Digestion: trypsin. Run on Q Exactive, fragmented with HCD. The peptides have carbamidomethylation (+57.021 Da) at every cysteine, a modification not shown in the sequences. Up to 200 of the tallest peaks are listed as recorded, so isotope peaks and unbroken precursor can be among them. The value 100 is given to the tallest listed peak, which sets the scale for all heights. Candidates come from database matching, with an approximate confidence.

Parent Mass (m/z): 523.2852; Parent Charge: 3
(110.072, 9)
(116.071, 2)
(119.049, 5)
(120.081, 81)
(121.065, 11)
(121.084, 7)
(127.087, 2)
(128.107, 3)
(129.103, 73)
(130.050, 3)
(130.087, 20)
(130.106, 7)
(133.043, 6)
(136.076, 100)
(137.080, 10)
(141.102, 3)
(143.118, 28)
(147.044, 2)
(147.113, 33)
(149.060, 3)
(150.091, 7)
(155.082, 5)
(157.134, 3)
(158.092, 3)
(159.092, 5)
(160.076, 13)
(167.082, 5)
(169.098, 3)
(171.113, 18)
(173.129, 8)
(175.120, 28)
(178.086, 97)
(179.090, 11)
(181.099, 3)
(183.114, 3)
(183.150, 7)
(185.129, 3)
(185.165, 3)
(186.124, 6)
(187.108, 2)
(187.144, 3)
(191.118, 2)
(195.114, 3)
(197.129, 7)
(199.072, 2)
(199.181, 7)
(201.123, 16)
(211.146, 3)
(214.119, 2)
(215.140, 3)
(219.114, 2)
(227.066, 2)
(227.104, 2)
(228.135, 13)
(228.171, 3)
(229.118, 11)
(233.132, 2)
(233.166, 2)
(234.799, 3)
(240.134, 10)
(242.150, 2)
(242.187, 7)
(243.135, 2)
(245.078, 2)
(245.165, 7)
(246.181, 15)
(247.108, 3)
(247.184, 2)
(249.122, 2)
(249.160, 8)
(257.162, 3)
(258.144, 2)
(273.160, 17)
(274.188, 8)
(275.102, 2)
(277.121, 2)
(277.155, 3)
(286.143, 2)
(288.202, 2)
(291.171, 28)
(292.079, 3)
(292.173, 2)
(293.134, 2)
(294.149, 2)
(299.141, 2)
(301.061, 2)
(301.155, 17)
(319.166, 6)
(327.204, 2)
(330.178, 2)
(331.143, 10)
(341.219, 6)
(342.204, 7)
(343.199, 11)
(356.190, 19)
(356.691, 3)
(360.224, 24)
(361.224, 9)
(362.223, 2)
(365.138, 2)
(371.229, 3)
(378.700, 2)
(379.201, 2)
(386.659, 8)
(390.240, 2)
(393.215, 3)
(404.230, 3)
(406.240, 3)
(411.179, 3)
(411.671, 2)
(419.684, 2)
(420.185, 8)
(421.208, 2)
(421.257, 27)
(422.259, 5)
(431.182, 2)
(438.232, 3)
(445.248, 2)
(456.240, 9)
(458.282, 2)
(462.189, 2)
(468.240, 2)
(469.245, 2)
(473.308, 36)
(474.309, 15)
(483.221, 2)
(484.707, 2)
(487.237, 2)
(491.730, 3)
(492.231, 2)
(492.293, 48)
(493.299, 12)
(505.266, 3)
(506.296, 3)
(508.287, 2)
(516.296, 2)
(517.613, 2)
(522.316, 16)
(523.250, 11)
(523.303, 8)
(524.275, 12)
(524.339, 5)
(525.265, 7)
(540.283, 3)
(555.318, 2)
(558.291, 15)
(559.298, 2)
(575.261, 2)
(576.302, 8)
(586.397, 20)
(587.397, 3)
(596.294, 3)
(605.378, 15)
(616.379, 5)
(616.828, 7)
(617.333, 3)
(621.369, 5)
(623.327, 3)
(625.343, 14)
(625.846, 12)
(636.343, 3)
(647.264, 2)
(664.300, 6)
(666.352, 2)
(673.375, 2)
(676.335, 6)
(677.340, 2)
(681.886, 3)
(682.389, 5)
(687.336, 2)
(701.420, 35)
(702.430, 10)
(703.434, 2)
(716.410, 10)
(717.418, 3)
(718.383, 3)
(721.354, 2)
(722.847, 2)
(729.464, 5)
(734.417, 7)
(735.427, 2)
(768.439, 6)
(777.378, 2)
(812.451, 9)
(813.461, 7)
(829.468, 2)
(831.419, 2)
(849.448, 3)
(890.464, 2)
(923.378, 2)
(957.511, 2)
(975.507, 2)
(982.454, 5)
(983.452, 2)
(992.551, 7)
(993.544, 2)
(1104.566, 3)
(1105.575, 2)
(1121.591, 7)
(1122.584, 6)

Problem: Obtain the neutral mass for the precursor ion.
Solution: Result 1566.834 Da; calc: (m/z − 1.00728) × 3.

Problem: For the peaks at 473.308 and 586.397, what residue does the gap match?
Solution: The spacing of 113.089 matches leucine or isoleucine (L/I), whose residue mass is 113.084.

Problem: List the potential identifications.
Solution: (ac)-YLKEYQDLLNVK 90%

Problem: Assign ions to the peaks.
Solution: immonium Y at 136.076, a1 at 178.086, y1-H2O at 129.103, y4 at 473.308, y6 at 701.420, y1 at 147.113, a2 at 291.171, y3 at 360.224, y1-NH3 at 130.087, y5 at 586.397, b2-H2O at 301.155, int(DL-CO) at 201.123, b4-H2O at 558.291, y2 at 246.181, y4 M+1 at 474.309, y10^2+ at 625.343, int(LN) at 228.135, y10^2+ M+1 at 625.846, a1 M+1 at 179.090, int(DL) at 229.118, y3-NH3 at 343.199, int(KE-H2O) at 240.134, immonium Y M+1 at 137.080, y3 M+1 at 361.224, y7-NH3 at 812.451, b4 at 576.302, y10-NH3^2+ at 616.828, y9 at 1121.591, y7-NH3 M+1 at 813.461, int(LK) at 242.187, y1-H2O M+1 at 130.106, y8 at 992.551, y6-H2O^2+ at 342.204, b2 at 319.166, int(LLN) at 341.219, int(NV-CO) at 186.124, b7 at 982.454, y11^2+ M+1 at 682.389, int(LKE) at 371.229, y11^2+ at 681.886, y7-H2O^2+ at 406.240, y10-NH3^2+ M+1 at 617.333, y5 M+1 at 587.397, b7^2+ at 491.730, y9-NH3 at 1104.566, y2-H2O at 228.171, int(KEY) at 421.208, b7^2+ M+1 at 492.231, y2 M+1 at 247.184, parent-NH3^3+ at 517.613, y9-NH3 M+1 at 1105.575, int(NV) at 214.119, b5-H2O at 721.354, b4-H2O M+1 at 559.298, int(LNV) at 327.204, b7-NH3^2+ at 483.221, int(KE) at 258.144, b7 M+1 at 983.452, y11-NH3^2+ at 673.375, a2 M+1 at 292.173, y8-NH3 at 975.507

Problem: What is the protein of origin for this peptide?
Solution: Neurofilament light polypeptide (NEFL, P07196, Homo sapiens), residues 368 to 379 (other genes whose proteins hold it: 1).